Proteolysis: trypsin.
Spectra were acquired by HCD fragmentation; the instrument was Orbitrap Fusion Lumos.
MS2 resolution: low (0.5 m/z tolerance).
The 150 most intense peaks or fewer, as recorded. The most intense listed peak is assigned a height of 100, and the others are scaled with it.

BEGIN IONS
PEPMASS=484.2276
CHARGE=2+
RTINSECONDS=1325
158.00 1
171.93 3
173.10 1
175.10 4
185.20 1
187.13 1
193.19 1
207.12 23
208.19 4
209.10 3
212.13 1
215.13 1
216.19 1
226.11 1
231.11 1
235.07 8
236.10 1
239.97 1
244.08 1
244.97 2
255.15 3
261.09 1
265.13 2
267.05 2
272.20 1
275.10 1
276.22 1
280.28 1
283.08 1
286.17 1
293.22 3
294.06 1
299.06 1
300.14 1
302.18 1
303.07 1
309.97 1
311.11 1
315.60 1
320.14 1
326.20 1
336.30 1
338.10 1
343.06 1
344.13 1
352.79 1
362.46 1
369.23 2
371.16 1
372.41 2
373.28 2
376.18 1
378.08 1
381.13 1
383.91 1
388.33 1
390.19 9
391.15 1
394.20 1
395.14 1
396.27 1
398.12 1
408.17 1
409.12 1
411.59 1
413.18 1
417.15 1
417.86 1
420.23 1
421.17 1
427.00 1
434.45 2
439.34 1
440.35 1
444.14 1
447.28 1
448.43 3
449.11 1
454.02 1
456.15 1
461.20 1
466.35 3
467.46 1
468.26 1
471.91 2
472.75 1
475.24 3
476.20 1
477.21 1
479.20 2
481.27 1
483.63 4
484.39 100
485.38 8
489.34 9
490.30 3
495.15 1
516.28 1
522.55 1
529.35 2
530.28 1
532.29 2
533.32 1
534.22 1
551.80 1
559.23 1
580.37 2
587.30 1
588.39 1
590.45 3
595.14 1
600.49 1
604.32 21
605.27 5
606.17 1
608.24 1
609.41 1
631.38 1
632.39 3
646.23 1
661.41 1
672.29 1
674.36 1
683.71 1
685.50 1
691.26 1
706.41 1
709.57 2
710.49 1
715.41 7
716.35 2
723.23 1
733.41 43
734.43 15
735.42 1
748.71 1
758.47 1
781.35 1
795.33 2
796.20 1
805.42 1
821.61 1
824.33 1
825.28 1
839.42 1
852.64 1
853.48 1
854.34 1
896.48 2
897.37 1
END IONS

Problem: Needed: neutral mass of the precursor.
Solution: Take the m/z, subtract 1.00728, multiply what remains by 2, and you get 966.441 Da.

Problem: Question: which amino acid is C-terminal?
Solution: That is arginine (R).

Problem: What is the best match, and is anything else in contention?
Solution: AYEDVSQR
Confidence in the match: 99%

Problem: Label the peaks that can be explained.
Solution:
175.10  y1
207.12  a2
235.07  b2
286.17  y2-NH3
390.19  y3
391.15  y3 13C
479.20  b4
489.34  y4
490.30  y4 13C
587.30  y5-NH3
604.32  y5
605.27  y5 13C
715.41  y6-H2O
733.41  y6
734.43  y6 13C
896.48  y7

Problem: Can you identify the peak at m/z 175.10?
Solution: That peak, m/z 175.10, is y1: the last residue (R), charge 1+.